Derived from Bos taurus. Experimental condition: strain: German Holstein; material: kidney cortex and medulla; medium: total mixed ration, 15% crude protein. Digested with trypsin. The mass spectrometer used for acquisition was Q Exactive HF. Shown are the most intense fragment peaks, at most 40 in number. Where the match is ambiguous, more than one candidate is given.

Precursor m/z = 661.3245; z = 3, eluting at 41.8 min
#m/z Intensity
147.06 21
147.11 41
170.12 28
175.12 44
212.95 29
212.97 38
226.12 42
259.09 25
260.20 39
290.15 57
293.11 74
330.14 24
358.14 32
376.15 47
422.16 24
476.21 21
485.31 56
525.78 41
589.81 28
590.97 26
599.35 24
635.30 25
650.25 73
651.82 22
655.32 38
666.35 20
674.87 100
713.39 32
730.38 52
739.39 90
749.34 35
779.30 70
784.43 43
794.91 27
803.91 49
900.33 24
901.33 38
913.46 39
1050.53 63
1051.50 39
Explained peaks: 147.11 [y1 +K] | 260.20 [y2 +L] | 485.31 [y4 +PQ] | 599.35 [y5 +N] | 713.39 [y6 +N] | 784.43 [y7 +A] | 913.46 [y8 +E] | 1050.53 [y9 +H] | 525.78 [y9^2+] | 589.81 [y10^2+ +K] | 674.87 [y12^2+ +GL] | 739.39 [y13^2+ +E] | 803.91 [y14^2+ +E] | 376.15 [b3 +[Gln->pyro-Glu]-QTY] | 635.30 [b11^2+] | 749.34 [b13^2+ +NN] | 666.35 [y12-NH3^2+] | 730.38 [y13-H2O^2+] | 794.91 [y14-H2O^2+] | 358.14 [b3-H2O] | 1051.50 [b9-H2O] | 655.32 [precursor-H2O^3+] | 226.12 [internal PQ] | 259.09 [internal EE] | 293.11 [internal YE] | 422.16 [internal YEE]
Candidate peptides:
- [Gln->pyro-Glu]-QTYEEGLKHEANNPQLK - almost certain
Formula: C86H132N24O30
Calculated monoisotopic mass: 1980.9541 Da
Error: -1.2 ppm
Backbone bonds with an ion: 12 of 16
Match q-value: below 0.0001